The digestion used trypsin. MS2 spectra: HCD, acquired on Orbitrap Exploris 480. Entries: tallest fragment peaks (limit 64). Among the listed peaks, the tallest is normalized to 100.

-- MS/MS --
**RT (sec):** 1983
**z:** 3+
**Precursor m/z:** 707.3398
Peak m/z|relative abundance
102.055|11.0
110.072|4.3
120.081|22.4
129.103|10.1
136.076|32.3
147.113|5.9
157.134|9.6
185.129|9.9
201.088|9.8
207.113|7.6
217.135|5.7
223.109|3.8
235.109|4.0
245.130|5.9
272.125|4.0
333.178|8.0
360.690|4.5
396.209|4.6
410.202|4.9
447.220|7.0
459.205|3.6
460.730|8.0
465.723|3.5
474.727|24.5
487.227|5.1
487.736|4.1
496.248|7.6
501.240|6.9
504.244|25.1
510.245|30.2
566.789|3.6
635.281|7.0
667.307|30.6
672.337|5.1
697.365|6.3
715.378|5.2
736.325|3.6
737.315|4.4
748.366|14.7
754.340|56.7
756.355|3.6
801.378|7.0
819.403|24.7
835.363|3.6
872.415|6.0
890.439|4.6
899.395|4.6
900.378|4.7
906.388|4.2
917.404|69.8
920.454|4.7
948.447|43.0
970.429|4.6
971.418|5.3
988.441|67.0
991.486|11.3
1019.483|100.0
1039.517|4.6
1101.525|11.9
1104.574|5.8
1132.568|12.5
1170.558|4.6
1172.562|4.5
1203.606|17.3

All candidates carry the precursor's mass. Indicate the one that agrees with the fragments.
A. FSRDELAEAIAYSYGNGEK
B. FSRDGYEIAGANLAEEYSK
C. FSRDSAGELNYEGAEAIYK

Candidate A. Series b and y, matched ions: 23 for A, 2 for B and 2 for C.

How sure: 99%
Ion assignments:
- 102.055: imm E
- 120.081: imm F
- 129.103: y1-H2O
- 136.076: imm Y
- 147.113: y1
- 157.134: internal LA-CO
- 185.129: internal LA
- 201.088: internal AE
- 207.113: a2
- 235.109: b2
- 272.125: internal AEA
- 333.178: y3
- 410.202: b7++
- 447.220: y4
- 459.205: y8++
- 465.723: b8-H2O++
- 474.727: b8++
- 501.240: b9-H2O++
- 504.244: y5
- 510.245: b9++
- 566.789: b10++
- 635.281: b5
- 667.307: y6
- 736.325: y7-H2O
- 737.315: y7-NH3
- 748.366: b6
- 754.340: y7
- 819.403: b7
- 899.395: y8-H2O
- 900.378: y8-NH3
- 917.404: y8
- 920.454: a8
- 948.447: b8
- 970.429: y9-H2O
- 971.418: y9-NH3
- 988.441: y9
- 991.486: a9
- 1019.483: b9
- 1101.525: y10
- 1104.574: a10
- 1132.568: b10
- 1172.562: y11
- 1203.606: b11